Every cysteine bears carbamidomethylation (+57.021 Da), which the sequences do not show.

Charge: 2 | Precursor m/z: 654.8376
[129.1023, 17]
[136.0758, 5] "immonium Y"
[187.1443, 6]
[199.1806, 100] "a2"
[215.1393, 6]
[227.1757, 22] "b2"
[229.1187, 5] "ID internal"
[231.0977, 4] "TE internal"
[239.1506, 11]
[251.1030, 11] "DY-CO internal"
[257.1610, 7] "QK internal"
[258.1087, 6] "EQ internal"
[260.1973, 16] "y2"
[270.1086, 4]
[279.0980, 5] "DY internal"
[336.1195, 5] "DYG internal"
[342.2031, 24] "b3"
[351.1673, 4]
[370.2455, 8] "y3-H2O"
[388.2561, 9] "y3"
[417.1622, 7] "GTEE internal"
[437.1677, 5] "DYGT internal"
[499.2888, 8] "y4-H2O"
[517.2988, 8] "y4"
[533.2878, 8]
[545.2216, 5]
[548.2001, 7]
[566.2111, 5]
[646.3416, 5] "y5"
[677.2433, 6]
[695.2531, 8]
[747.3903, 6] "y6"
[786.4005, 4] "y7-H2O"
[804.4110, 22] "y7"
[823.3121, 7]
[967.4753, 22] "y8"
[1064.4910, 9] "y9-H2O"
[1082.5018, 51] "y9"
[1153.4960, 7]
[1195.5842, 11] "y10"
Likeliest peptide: IIDYGTEEQKL, 0.99
Elemental formula: C58H93N13O21 | Calculated monoisotopic mass: 1307.6609 Da | Mass error: -0.2 ppm | Intensity explained: 79% | Cleavages seen: 9 of 10 | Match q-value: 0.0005 | Cleavage: one end was not made by the enzyme | Order taken from the database: K10-L11

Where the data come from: Organism: Caenorhabditis elegans. Conditions of this sample: strain: syp-4::ha(ie29); gfp::cosa-1(meIs8); genotype: HA-tagged SYP-4, GFP-tagged COSA-1; material: meiotic nuclei from germline; time: young adult (48 hours after L1); medium: peptone-enriched nematode growth medium with E. coli OP50; treatment: bait: anti-HA antibody (SYP-4::HA); extract: anti-HA immunoprecipitation, in-gel digestion. The protein sample was treated with chymotrypsin for digestion.